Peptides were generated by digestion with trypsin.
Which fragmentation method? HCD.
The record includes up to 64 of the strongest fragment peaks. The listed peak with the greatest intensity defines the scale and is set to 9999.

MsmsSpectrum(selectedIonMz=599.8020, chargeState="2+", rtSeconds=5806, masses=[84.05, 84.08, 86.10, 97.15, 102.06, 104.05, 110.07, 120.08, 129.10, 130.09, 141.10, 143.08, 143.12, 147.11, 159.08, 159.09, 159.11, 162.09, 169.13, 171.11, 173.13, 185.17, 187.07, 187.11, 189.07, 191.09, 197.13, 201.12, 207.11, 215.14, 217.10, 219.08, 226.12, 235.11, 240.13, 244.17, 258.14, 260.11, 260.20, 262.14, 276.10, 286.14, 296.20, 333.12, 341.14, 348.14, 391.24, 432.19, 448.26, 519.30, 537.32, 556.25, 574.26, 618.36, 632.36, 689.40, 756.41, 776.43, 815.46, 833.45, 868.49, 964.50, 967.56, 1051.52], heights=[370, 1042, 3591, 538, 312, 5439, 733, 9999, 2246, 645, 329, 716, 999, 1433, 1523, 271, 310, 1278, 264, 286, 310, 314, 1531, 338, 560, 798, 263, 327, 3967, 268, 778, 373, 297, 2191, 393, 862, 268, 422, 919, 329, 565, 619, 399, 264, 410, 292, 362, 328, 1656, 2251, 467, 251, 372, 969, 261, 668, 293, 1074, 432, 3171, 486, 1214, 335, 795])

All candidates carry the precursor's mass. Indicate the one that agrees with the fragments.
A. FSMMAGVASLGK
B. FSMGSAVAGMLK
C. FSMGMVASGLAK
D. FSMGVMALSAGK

Choice B, FSMGSAVAGMLK. The matched b and y ions number 5 for A, 12 for B, 6 for C and 6 for D.

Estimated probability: 0.99
Annotated peaks:
- 120.08: immonium F
- 104.05: immonium M
- 207.11: a2+
- 86.10: immonium L/I
- 833.45: y9+
- 519.30: y5+
- 129.10: y1-H2O+
- 235.11: b2+
- 448.26: y4+
- 159.08: internal-SA
- 147.11: y1+
- 964.50: y10+
- 776.43: y8+
- 84.08: immonium K-NH3
- 143.12: internal-AV-CO
- 618.36: y6+
- 260.20: y2+
- 191.09: internal-SM-CO
- 1051.52: y11+
- 217.10: b2-H2O+
- 689.40: y7+
- 130.09: y1-NH3+
- 276.10: internal-SMG
- 189.07: internal-MG
- 260.11: internal-AGM
- 240.13: internal-SAV-H2O
- 219.08: internal-SM
- 391.24: y3+
- 348.14: b3-H2O+
- 171.11: internal-AV
- 258.14: internal-SAV